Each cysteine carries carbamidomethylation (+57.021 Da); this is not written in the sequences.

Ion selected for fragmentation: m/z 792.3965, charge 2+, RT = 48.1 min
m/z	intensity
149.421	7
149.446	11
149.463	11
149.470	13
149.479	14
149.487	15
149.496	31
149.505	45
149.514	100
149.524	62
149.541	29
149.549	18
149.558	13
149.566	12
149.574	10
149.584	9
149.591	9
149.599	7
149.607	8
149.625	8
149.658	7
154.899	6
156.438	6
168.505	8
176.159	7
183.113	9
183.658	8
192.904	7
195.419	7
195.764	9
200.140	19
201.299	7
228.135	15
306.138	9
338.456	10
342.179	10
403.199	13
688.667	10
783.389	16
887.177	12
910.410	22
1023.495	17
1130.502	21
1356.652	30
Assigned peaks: 910.410 y8, 1023.495 y9 +I, 1356.652 y12 +GYI, 228.135 b2 +QV, 200.140 a2, 783.389 prec-H2O++
Peptide: QVGYIISCTATTNR (60%); else something unlisted (40%)

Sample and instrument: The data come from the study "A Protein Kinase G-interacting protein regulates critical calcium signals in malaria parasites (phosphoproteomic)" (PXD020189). Sample from Plasmodium berghei ANKA. Sample conditions: strain: ANKA. The proteins were cleaved with trypsin. What were the spectra measured on? Orbitrap Fusion Lumos.